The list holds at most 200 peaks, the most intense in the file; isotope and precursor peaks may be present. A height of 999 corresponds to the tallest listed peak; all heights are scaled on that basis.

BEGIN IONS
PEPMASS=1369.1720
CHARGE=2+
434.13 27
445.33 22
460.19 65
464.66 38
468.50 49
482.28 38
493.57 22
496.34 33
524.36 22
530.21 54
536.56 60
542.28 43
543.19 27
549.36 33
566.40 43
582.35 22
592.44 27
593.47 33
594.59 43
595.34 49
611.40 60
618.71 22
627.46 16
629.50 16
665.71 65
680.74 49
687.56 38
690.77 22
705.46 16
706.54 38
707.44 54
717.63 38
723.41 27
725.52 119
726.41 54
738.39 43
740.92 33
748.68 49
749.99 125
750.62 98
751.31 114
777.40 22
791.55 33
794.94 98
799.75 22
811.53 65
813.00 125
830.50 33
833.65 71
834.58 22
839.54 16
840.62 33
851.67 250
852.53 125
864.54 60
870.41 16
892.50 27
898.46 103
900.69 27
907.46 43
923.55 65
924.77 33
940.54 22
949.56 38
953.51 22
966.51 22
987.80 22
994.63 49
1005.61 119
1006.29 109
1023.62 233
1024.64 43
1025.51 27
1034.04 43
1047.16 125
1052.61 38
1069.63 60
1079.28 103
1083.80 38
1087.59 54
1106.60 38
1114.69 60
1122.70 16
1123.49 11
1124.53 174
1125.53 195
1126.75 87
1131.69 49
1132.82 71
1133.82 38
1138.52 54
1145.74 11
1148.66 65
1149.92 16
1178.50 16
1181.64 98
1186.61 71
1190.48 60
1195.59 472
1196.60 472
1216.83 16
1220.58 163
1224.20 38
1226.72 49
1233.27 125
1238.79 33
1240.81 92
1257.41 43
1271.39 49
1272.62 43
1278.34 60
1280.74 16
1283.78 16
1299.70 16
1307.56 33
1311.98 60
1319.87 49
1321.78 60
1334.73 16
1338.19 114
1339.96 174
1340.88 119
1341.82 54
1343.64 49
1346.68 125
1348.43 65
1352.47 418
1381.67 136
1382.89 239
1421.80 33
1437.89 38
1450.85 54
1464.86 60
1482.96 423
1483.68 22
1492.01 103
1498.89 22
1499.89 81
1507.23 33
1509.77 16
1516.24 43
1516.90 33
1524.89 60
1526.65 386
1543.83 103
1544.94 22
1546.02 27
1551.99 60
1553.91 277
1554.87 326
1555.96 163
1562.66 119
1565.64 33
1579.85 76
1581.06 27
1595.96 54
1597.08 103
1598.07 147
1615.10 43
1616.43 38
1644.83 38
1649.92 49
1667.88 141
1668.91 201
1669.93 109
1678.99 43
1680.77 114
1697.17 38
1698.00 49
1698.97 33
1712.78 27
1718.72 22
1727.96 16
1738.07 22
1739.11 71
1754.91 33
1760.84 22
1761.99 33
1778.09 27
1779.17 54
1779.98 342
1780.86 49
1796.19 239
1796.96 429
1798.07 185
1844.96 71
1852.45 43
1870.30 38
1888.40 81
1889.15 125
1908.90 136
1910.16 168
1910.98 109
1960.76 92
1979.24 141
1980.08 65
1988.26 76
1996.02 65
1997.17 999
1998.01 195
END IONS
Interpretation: LGSTGNVLSIQNATWATGDTGTESAGTK
Reliability: almost certain
Chemical formula: C114H185N33O45
Explained intensity: 27%
Bond coverage: 16 of 27
Peaks accounted for:
592.44: y(6)
750.62: y(8)
851.67: y(9)
966.51: y(10)
1023.62: y(11)
1124.53: y(12)
1195.59: y(13)
1381.67: y(14)
1482.96: y(15)
1553.91: y(16)
1667.88: y(17)
1796.19: y(18)
1908.90: y(19)
1996.02: y(20)
1240.81: y(25)++
629.50: b(7)
1988.26: b(20)
949.56: y(10)-NH3
1005.61: y(11)-H2O
1464.86: y(15)-H2O
1649.92: y(17)-H2O
611.40: b(7)-H2O
725.52: b(8)-NH3
811.53: b(9)-H2O
1238.79: b(13)-NH3
1339.96: b(14)-NH3
1524.89: b(15)-H2O
1595.96: b(16)-H2O
1597.08: b(16)-NH3
1698.00: b(17)-NH3
726.41: b(8)-NH3 isotope
852.53: y(9) isotope
1024.64: y(11) isotope
1340.88: b(14)-NH3 isotope
1554.87: y(16) isotope
1698.97: b(17)-NH3 isotope

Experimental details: Species listed for the study: Bathymodiolus thermophilus and Bathymodiolus azoricus. The sample: material: gill tissue. For digestion, trypsin was used. Expect fragment mass errors of up to 0.5 m/z.